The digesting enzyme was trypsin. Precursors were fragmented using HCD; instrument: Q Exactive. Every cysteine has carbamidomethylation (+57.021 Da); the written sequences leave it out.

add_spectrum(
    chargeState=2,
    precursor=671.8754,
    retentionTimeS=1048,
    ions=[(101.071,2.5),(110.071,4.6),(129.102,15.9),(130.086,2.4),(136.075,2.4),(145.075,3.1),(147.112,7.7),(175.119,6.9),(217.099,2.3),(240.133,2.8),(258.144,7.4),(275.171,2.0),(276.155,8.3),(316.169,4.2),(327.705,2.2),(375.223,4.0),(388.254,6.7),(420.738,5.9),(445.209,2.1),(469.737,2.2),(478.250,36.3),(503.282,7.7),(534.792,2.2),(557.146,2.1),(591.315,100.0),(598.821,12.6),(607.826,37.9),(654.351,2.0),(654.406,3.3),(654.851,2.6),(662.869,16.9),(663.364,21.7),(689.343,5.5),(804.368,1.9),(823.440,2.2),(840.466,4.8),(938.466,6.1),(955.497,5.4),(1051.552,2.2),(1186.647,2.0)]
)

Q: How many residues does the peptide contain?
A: Residue count: 11.

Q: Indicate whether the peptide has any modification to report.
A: No, there is none to report.

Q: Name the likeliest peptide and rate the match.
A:
1. RLLRDADDLQK (confidence 99%)

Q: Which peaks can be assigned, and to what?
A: 101.071 imm Q | 129.102 y1-H2O | 130.086 y1-NH3 | 147.112 y1 | 258.144 y2-NH3 | 275.171 y2 | 327.705 b5(2+) | 388.254 y3 | 420.738 b7(2+) | 469.737 b8-NH3(2+) | 478.250 b8(2+) | 503.282 y4 | 534.792 b9(2+) | 598.821 b10(2+) | 654.406 b5 | 662.869 precursor-H2O(2+) | 663.364 precursor-NH3(2+) | 689.343 y6 | 804.368 y7 | 823.440 b7-NH3 | 840.466 b7 | 938.466 b8-NH3 | 955.497 b8 | 1051.552 b9-NH3 | 1186.647 y10

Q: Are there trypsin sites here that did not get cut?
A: missed=2; after R1 and R4.

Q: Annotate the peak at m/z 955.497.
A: The peak at m/z 955.497 is b8: the first 8 residues (RLLRDADD), charge 1+.

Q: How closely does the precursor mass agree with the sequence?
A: That is an error of -0.2 ppm, since the calculated m/z is 671.8755.